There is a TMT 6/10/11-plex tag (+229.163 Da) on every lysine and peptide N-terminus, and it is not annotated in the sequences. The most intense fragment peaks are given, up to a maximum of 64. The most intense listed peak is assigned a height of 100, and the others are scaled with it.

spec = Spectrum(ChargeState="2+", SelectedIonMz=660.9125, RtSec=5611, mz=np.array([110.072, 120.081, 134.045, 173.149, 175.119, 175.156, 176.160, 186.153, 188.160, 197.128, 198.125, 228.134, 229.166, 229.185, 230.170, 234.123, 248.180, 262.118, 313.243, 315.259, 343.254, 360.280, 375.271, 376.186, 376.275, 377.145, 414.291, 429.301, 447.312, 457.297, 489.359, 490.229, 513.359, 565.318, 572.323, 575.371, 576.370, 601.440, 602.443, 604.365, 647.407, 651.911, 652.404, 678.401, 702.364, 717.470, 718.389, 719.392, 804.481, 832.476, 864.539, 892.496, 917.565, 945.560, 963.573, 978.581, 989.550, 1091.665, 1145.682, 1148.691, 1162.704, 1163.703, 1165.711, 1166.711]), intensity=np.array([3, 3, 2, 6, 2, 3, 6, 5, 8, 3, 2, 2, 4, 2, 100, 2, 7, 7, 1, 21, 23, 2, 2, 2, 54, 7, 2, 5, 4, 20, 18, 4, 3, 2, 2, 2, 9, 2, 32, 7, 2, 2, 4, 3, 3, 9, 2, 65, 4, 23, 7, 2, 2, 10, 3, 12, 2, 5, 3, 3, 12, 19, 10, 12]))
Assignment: LNFDLIK 99%
Molecular formula: C57[13C]8H107N11[15N]2O15 | Share of listed intensity explained: 74% | Cleavages seen: 6 of 6 | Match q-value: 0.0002 | Protein match: Myosin-binding protein C, slow-type (MYBPC1, A0A3Q2L3W6) | Position in protein: 706-712 | Observed mass: 1319.810 Da
Labelled peaks: 230.170 tag ion; 719.392 b4; 376.275 y1; 602.443 y3; 343.254 b1; 832.476 b5; 315.259 a1; 457.297 b2; 489.359 y2; 978.581 y6; 945.560 b6; 576.370 a3; 717.470 y4; 377.145 int NFD; 864.539 y5; 262.118 int NF; 604.365 b3; 429.301 a2; 490.229 int NFDL; 652.404 precursor-NH3++; 804.481 a5; 702.364 b4-NH3; 120.081 imm F; 234.123 int NF-CO; 917.565 a6; 651.911 precursor-H2O++; 376.186 int FDL

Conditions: Material from Equus caballus was analysed. Proteins were proteolysed with trypsin. Spectra were acquired on Q Exactive HF.